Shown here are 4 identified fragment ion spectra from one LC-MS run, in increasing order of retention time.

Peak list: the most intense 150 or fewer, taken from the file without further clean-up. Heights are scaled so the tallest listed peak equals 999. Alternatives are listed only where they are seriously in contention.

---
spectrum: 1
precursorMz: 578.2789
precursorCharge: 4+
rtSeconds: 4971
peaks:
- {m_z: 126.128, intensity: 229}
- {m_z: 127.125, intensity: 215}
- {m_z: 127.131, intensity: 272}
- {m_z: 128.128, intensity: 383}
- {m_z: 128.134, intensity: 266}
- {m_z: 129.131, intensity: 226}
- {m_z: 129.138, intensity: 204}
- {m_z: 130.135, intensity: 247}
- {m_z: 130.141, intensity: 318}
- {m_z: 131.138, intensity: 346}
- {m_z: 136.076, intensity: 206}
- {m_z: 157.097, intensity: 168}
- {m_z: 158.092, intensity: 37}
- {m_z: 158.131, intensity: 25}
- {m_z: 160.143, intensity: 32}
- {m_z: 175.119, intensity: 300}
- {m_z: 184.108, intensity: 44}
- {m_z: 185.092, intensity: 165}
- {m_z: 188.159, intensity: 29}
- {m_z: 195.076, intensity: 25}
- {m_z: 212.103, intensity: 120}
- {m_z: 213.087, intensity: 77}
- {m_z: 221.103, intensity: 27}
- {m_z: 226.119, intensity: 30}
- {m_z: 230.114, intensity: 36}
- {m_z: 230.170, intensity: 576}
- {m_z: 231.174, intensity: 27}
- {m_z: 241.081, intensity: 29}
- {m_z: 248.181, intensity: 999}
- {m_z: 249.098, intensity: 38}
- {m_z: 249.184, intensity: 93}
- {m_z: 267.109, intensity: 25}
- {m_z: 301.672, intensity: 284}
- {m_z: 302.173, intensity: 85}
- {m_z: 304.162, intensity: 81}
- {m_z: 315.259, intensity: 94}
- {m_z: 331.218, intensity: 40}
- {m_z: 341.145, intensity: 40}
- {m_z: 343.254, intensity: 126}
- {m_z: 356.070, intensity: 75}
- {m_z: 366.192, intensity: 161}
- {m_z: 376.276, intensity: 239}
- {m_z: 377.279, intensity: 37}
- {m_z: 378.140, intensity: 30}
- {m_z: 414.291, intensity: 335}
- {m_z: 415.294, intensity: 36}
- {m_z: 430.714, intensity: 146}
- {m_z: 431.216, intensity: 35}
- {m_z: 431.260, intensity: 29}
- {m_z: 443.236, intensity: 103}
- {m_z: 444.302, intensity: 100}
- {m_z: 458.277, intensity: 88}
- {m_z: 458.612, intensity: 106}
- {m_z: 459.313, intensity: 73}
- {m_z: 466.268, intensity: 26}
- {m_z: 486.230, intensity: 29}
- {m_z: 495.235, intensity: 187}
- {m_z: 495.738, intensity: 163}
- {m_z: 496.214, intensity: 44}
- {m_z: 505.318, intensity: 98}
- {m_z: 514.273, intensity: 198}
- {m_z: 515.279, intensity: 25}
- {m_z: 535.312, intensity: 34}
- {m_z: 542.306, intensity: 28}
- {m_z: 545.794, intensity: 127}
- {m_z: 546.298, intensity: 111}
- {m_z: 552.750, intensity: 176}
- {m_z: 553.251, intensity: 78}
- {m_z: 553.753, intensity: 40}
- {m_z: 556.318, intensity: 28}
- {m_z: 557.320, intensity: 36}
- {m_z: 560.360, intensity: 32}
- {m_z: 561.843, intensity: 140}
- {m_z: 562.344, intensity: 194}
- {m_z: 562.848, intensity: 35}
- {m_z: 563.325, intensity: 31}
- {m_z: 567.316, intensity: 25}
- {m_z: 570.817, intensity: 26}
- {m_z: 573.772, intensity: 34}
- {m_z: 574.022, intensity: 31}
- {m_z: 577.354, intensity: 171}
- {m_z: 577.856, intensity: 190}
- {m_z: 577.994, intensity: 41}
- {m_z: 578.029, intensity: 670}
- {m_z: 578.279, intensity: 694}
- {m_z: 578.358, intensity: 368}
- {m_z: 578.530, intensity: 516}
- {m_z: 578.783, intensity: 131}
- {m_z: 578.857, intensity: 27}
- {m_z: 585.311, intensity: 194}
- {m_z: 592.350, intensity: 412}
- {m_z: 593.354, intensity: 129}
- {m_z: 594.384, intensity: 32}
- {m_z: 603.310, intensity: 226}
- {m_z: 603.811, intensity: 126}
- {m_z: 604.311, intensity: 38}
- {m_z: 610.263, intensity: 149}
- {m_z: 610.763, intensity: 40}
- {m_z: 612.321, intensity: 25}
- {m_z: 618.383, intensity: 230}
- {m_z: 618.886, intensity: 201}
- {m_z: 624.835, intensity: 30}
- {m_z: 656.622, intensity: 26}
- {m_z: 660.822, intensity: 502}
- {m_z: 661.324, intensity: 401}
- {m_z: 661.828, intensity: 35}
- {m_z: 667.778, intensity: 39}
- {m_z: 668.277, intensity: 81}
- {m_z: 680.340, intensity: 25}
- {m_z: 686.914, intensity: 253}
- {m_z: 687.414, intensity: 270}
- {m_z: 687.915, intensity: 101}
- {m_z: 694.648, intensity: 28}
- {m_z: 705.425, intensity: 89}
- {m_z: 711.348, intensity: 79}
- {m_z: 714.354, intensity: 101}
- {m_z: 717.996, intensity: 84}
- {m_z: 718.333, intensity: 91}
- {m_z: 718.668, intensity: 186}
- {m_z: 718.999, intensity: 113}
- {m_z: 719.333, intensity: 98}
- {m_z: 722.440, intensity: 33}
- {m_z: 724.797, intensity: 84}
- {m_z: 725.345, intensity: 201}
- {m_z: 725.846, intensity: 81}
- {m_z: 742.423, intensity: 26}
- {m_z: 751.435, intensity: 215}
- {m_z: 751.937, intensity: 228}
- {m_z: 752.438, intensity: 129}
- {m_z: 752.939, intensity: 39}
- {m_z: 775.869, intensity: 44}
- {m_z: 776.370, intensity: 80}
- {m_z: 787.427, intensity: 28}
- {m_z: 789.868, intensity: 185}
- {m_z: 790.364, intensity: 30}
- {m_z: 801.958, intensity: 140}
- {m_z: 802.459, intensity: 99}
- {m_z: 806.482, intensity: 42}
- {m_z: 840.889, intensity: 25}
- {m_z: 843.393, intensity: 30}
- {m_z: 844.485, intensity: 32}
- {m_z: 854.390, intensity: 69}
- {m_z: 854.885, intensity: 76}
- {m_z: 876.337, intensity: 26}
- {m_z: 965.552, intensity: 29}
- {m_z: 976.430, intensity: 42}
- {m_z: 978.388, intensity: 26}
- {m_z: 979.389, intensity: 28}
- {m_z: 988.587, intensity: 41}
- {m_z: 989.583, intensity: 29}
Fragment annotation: 175.119 = y1, 304.162 = y2, 301.672 = y5^2, 366.192 = y6^2, 430.714 = y7^2, 495.235 = y8^2, 552.750 = y9^2, 610.263 = y10^2, 667.778 = y11^2, 724.797 = y12^2, 343.254 = b1, 414.291 = b2, 431.260 = b5^2, 545.794 = b7^2, 603.310 = b8^2, 660.822 = b9^2, 725.345 = b10^2, 789.868 = b11^2, 854.390 = b12^2, 158.092 = y1-NH3, 443.236 = y3-NH3, 514.273 = y4-NH3, 585.311 = y5-NH3, 714.354 = y6-NH3, 843.393 = y7-NH3, 486.230 = y8-H2O^2, 844.485 = b5-NH3, 315.259 = a1, 573.772 = precursor-NH3^4, 578.029 = precursor^4, 136.076 = imm(Y), 230.170 = tag ion, 126.128 = reporter, 127.125 = reporter, 127.131 = reporter, 128.128 = reporter, 128.134 = reporter, 129.131 = reporter, 129.138 = reporter, 130.135 = reporter, 130.141 = reporter, 131.138 = reporter, 231.174 = tag ion M+1, 302.173 = y5^2 M+1, 415.294 = b2 M+1, 431.216 = y7^2 M+1, 495.738 = y8^2 M+1, 515.279 = y4-NH3 M+1, 546.298 = b7^2 M+1, 553.251 = y9^2 M+1, 553.753 = y9^2 M+2, 574.022 = precursor-NH3^4 M+1, 578.279 = precursor^4 M+1, 578.530 = precursor^4 M+2, 578.783 = precursor^4 M+3, 603.811 = b8^2 M+1, 604.311 = b8^2 M+2, 610.763 = y10^2 M+1, 661.324 = b9^2 M+1, 661.828 = b9^2 M+2, 668.277 = y11^2 M+1, 725.846 = b10^2 M+1, 790.364 = b11^2 M+1, 854.885 = b12^2 M+1
Proposed peptides:
1. [+229.1629]-IAYQRNDDDEEEAARER with an M+1 precursor | 99%
Cleavages seen: 12 of 16 | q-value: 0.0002 | Protein's organism: Homo sapiens | Order not shown by the fragments: Y3-R5, A13-R15

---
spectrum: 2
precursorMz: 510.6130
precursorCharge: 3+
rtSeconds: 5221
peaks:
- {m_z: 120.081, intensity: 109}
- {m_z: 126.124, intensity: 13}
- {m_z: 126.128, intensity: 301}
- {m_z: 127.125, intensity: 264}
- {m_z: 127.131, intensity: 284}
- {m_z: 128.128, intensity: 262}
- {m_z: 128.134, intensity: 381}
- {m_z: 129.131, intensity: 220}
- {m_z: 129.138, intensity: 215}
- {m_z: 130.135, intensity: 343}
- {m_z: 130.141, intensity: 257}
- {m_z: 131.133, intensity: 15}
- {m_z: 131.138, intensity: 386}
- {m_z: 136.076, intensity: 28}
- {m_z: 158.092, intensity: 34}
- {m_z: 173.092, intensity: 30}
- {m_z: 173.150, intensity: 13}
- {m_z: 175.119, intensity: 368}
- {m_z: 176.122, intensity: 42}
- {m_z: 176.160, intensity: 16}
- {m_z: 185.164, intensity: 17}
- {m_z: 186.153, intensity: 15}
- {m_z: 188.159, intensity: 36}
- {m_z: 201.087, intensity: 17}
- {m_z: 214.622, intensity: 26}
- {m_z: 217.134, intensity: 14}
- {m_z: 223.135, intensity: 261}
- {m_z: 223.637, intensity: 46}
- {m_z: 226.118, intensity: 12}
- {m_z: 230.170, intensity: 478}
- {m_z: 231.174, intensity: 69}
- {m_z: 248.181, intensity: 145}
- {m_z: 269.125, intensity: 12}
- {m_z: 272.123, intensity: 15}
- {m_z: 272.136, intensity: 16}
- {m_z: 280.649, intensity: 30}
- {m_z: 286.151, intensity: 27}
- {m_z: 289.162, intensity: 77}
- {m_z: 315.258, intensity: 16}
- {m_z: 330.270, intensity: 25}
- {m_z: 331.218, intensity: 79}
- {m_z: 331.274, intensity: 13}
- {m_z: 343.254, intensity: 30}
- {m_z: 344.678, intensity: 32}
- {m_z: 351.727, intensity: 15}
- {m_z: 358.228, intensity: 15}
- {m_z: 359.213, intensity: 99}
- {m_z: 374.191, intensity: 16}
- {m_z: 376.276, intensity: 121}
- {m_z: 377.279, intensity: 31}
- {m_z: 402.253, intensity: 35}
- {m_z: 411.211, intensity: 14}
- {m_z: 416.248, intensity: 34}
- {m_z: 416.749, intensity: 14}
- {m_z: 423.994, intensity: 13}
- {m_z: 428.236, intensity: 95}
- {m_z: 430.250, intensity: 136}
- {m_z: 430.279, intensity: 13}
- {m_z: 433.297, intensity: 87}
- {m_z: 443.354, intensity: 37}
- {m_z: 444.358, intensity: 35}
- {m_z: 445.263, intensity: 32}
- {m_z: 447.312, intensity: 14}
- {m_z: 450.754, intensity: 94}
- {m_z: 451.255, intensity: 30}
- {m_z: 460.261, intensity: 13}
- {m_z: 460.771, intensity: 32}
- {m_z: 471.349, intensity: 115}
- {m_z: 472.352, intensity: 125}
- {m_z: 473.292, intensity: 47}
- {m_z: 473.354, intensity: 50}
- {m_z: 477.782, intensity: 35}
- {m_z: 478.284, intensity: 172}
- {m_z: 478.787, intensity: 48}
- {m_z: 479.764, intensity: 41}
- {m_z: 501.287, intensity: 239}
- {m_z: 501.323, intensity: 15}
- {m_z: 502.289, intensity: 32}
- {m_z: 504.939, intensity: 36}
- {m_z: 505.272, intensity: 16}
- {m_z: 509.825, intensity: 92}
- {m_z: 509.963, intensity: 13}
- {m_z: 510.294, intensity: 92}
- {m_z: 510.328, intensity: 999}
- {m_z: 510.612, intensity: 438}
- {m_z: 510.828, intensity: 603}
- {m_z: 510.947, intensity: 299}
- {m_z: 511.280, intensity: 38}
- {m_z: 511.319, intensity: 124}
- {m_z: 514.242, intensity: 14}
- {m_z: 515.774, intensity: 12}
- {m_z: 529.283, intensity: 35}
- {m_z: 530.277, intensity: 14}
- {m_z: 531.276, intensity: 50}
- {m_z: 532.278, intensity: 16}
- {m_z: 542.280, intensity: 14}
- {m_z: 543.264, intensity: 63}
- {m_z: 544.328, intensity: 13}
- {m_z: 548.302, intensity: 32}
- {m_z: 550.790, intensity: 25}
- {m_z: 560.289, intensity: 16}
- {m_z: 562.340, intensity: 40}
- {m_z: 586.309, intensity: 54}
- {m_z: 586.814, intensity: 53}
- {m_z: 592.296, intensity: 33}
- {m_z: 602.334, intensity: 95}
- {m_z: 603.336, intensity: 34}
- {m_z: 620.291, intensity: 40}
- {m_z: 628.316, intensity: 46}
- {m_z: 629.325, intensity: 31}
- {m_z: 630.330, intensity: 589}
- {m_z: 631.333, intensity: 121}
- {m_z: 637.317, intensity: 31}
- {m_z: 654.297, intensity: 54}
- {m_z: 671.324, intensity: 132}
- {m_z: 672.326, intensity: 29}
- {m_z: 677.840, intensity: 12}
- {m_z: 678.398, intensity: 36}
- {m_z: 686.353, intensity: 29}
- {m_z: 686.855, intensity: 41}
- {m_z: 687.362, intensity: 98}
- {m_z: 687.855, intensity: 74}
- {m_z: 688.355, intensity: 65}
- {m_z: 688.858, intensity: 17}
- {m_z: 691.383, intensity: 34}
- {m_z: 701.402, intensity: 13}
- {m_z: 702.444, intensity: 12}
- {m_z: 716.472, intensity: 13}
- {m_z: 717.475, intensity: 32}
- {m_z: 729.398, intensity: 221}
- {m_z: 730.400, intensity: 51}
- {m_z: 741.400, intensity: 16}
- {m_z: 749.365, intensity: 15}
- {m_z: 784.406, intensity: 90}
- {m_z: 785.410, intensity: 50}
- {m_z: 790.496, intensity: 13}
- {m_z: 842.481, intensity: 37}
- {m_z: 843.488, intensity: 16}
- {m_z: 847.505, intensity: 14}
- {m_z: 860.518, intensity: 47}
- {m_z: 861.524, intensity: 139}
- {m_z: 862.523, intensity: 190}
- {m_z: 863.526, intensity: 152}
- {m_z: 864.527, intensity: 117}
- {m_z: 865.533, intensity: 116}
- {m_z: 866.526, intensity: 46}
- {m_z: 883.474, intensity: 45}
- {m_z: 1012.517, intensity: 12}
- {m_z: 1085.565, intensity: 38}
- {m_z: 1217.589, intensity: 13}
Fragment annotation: 175.119 = y1, 331.218 = y2, 445.263 = y3, 223.135 = y3^2, 560.289 = y4, 280.649 = y4^2, 344.678 = y5^2, 450.754 = y7^2, 550.790 = y9^2, 586.309 = y10^2, 359.213 = b1, 430.250 = b2, 501.287 = b3, 630.330 = b4, 729.398 = b5, 842.481 = b6, 1085.565 = b8, 158.092 = y1-NH3, 428.236 = y3-NH3, 214.622 = y3-NH3^2, 543.264 = y4-NH3, 272.136 = y4-NH3^2, 671.324 = y5-NH3, 784.406 = y6-NH3, 883.474 = y7-NH3, 1012.517 = y8-NH3, 542.280 = y9-NH3^2, 402.253 = a2, 473.292 = a3, 602.334 = a4, 701.402 = a5, 504.939 = precursor-NH3^3, 510.612 = precursor^3, 173.092 = internal AE-CO, 201.087 = internal AE, 272.123 = internal AAE, 230.170 = tag ion, 126.124 = reporter, 126.128 = reporter, 127.125 = reporter, 127.131 = reporter, 128.128 = reporter, 128.134 = reporter, 129.131 = reporter, 129.138 = reporter, 130.135 = reporter, 130.141 = reporter, 131.133 = reporter, 131.138 = reporter, 176.122 = y1 M+1, 223.637 = y3^2 M+1, 231.174 = tag ion M+1, 451.255 = y7^2 M+1, 502.289 = b3 M+1, 505.272 = precursor-NH3^3 M+1, 510.947 = precursor^3 M+1, 511.280 = precursor^3 M+2, 586.814 = y10^2 M+1, 603.336 = a4 M+1, 631.333 = b4 M+1, 672.326 = y5-NH3 M+1, 730.400 = b5 M+1, 785.410 = y6-NH3 M+1, 843.488 = b6 M+1
Proposed peptides:
1. [+229.1629]-EAAEVLQN[+0.9840]NRR | 99%
Cleavages seen: 10 of 10 | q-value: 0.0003 | Protein's organism: Homo sapiens | Order not shown by the fragments: none

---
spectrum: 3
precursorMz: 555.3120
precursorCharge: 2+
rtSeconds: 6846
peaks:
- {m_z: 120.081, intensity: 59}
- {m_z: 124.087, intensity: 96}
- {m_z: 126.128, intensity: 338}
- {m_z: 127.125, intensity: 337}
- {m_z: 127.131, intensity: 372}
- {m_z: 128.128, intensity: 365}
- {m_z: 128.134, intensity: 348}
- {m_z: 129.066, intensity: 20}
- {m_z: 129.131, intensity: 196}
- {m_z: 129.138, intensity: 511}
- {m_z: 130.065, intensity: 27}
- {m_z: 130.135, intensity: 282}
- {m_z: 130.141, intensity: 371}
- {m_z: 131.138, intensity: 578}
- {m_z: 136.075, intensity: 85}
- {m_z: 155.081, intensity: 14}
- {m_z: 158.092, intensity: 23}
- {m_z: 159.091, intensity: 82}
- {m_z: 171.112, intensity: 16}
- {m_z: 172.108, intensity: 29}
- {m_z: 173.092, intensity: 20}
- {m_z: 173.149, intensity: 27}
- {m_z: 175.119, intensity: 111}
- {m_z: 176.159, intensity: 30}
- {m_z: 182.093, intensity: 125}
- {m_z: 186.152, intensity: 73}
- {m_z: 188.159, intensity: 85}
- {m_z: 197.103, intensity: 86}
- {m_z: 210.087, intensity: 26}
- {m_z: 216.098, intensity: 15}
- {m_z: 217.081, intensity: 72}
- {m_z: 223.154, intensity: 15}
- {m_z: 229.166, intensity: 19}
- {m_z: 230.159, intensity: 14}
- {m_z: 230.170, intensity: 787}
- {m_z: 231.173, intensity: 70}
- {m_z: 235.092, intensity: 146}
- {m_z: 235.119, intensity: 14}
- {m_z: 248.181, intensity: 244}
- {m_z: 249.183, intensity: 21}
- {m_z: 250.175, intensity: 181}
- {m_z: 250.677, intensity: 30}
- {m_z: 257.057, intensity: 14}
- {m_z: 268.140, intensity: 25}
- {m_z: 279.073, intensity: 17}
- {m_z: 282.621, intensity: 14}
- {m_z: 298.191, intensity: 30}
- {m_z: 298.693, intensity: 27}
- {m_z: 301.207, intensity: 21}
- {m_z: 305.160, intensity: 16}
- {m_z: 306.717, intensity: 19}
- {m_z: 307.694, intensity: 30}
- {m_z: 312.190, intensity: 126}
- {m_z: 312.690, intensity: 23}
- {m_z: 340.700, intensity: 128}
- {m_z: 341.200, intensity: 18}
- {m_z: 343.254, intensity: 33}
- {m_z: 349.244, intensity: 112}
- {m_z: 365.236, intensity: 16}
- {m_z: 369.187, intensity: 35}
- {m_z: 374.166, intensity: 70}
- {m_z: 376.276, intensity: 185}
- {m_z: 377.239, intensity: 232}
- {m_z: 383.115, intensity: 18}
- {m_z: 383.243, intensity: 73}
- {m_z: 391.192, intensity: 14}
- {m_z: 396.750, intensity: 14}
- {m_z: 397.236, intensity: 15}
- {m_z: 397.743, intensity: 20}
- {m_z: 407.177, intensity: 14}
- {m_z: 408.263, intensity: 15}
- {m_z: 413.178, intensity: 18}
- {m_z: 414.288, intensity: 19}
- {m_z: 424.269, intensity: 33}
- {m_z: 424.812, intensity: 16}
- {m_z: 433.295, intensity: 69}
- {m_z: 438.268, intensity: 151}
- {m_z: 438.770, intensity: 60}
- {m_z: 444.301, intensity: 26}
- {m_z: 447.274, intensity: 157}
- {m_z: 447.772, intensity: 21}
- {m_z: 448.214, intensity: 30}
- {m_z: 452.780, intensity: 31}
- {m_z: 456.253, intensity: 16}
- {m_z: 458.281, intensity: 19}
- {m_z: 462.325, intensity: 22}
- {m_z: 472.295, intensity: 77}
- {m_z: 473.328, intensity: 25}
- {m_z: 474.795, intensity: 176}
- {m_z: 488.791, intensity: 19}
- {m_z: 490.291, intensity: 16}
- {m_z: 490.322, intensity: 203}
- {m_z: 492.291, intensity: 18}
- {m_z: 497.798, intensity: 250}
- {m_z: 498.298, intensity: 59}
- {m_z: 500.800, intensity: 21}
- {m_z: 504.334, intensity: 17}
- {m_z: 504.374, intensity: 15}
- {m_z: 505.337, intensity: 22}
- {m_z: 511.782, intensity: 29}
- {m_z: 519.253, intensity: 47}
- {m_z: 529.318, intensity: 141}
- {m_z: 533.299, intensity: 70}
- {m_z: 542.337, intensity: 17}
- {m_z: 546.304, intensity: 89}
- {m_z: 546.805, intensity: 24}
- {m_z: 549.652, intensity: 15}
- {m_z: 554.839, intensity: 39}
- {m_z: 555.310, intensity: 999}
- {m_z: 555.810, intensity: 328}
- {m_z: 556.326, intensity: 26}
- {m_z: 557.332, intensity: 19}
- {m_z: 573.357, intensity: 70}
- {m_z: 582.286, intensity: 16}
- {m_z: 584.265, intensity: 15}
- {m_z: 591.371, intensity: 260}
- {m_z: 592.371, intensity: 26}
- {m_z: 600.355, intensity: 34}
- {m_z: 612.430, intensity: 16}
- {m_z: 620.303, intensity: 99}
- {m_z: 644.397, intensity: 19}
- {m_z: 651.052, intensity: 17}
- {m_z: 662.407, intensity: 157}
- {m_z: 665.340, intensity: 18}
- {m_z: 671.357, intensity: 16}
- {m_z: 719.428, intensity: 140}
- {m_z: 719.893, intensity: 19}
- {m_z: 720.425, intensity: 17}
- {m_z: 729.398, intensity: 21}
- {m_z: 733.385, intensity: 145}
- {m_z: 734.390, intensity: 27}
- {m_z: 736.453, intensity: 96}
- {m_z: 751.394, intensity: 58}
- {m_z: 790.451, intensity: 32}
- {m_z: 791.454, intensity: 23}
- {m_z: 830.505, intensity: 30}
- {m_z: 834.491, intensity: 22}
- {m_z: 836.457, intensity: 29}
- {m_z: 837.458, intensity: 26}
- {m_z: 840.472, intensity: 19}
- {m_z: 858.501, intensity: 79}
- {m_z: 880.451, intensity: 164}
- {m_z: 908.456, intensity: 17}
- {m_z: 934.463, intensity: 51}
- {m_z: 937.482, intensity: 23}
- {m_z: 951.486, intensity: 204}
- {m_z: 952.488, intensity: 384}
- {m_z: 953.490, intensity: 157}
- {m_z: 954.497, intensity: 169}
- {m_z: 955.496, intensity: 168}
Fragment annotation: 235.092 = y2, 391.192 = y3, 448.214 = y4, 519.253 = y5, 620.303 = y6, 733.385 = y7, 377.239 = b1, 490.322 = b2, 591.371 = b3, 662.407 = b4, 719.428 = b5, 438.268 = b6^2, 488.791 = b7^2, 217.081 = y2-H2O, 374.166 = y3-NH3, 216.098 = y4-NH3^2, 573.357 = b3-H2O, 644.397 = b4-H2O, 858.501 = b6-NH3, 349.244 = a1, 462.325 = a2, 546.304 = precursor-H2O^2, 555.310 = precursor^2, 120.081 = imm(F), 230.170 = tag ion, 126.128 = reporter, 127.125 = reporter, 127.131 = reporter, 128.128 = reporter, 128.134 = reporter, 129.131 = reporter, 129.138 = reporter, 130.135 = reporter, 130.141 = reporter, 131.138 = reporter, 231.173 = tag ion M+1, 438.770 = b6^2 M+1, 546.805 = precursor-H2O^2 M+1, 555.810 = precursor^2 M+1, 592.371 = b3 M+1, 734.390 = y7 M+1
Proposed peptides:
1. [+229.1629]-FLTAGRTD | 99%
Cleavages seen: 7 of 7 | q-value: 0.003 | Protein's organism: Homo sapiens | Order not shown by the fragments: none

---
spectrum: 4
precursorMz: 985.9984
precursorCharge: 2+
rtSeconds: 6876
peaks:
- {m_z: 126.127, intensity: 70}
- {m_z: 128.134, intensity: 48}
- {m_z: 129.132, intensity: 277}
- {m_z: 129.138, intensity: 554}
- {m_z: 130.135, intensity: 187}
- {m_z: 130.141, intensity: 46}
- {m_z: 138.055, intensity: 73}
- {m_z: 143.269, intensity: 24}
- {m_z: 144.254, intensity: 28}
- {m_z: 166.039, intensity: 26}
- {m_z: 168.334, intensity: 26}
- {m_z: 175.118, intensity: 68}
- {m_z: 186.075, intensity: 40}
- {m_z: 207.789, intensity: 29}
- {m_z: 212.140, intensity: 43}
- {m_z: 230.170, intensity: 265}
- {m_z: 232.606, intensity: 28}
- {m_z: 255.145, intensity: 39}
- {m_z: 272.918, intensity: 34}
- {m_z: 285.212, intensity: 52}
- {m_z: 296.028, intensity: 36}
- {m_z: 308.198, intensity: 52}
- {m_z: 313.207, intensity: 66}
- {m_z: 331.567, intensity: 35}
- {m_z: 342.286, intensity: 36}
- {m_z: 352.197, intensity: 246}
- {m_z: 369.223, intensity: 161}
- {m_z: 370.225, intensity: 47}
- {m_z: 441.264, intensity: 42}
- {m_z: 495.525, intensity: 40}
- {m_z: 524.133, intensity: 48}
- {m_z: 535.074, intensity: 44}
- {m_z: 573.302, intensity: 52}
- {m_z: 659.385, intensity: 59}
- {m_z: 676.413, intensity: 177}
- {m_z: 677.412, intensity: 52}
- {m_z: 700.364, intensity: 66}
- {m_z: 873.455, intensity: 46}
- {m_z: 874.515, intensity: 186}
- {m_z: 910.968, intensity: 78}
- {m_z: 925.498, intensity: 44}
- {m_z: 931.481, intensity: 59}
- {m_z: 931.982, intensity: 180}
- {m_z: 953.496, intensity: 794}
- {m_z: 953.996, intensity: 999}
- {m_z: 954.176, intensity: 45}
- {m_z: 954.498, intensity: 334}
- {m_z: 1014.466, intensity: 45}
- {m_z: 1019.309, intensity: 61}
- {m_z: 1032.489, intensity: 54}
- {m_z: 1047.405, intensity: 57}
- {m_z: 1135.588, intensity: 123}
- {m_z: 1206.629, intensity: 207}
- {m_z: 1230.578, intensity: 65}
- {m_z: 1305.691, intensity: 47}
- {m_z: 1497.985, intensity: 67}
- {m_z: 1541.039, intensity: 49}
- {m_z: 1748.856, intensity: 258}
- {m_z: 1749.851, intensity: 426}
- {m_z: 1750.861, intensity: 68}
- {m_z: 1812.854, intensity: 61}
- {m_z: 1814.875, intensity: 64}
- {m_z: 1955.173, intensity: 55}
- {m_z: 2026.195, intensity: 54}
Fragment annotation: 175.118 = y1, 369.223 = y3, 676.413 = y6, 874.515 = y8, 1135.588 = y10, 1206.629 = y11, 1305.691 = y12, 255.145 = y2-NH3, 352.197 = y3-NH3, 659.385 = y6-NH3, 441.264 = b2-CH4SO, 700.364 = b4-CH4SO, 1230.578 = b9-CH4SO, 953.496 = precursor-CH4SO^2, 308.198 = internal PPL, 230.170 = tag ion, 126.127 = reporter, 128.134 = reporter, 129.132 = reporter, 129.138 = reporter, 130.135 = reporter, 130.141 = reporter, 370.225 = y3 M+1, 677.412 = y6 M+1, 953.996 = precursor-CH4SO^2 M+1, 954.498 = precursor-CH4SO^2 M+2
Proposed peptides:
1. [+229.1629]-M[+15.9949]QC[+57.0215]VATC[+57.0215]PTPPLPPR with an M+1 precursor | 99%
Cleavages seen: 7 of 14 | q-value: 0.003 | Protein's organism: Homo sapiens | Order not shown by the fragments: M1-C3, T6-C7, P8-T9, P10-L12

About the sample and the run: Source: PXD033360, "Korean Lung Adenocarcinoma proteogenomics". The sample was prepared from Homo sapiens. Conditions of this sample: material: lung tissue; clinical group: never-smoker lung adenocarcinoma without EGFR or ALK alteration; extract: tryptic peptides, high-pH reversed-phase fraction, global proteome; fraction: 10. The proteins underwent trypsin digestion. These are HCD spectra acquired on Q Exactive.